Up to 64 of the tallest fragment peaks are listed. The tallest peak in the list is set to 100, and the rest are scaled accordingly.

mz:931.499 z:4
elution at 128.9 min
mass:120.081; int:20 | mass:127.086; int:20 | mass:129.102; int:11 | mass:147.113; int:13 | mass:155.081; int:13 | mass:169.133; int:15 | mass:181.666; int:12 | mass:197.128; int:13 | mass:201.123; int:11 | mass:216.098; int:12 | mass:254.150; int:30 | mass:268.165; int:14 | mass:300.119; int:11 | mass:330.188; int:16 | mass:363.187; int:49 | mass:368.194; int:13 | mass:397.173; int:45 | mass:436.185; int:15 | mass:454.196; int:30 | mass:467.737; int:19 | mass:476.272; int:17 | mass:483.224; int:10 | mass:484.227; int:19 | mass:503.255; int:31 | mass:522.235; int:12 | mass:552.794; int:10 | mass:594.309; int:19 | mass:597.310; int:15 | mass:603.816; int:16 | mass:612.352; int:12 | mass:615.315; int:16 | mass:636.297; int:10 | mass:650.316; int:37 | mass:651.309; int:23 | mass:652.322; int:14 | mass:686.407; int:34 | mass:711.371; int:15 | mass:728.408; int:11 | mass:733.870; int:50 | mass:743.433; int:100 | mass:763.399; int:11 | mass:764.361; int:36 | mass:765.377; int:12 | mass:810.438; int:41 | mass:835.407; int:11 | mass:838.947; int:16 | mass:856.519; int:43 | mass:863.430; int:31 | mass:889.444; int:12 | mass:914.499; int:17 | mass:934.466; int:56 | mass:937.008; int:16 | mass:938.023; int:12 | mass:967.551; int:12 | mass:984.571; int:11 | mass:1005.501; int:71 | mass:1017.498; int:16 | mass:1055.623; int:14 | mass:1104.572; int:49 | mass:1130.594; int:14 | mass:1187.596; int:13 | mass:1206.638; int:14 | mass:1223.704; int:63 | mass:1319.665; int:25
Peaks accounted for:
147.113 → y1
363.187 → y3
476.272 → y4
686.407 → y6
743.433 → y7
856.519 → y8
984.571 → y9
1055.623 → y10
1223.704 → y12
612.352 → y12++
810.438 → y16++
838.947 → y17++
937.008 → y19++
522.235 → b4
764.361 → b6
863.430 → b7
934.466 → b8
467.737 → b8++
1005.501 → b9
503.255 → b9++
1104.572 → b10
552.794 → b10++
1319.665 → b12
733.870 → b13++
129.102 → y1-H2O
967.551 → y9-NH3
1187.596 → b11-H2O
594.309 → b11-H2O++
127.086 → int. GP-CO
155.081 → int. GP
169.133 → int. PV-CO
197.128 → int. PV
201.123 → int. VT
216.098 → int. TN
254.150 → int. PVG
268.165 → int. IGP
300.119 → int. PSD
368.194 → int. PAAQ
397.173 → int. PPSD
120.081 → immonium F
Assignment: SRYDEIVAAVTNFVTALPVGPPSDPAAQIGPLISEK (99%)
Modified residues: none
Calculated monoisotopic mass: 3721.9567 Da
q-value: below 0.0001
From protein: Probable aldehyde dehydrogenase (Rv0223c, I6X8S7)
Location: 299-334
Organism: Mycobacterium tuberculosis

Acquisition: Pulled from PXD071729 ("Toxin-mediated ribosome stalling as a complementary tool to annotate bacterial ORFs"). Biological source: Mycobacterium tuberculosis H37Rv. Digestion enzyme: trypsin. Acquisition was done on Orbitrap Eclipse.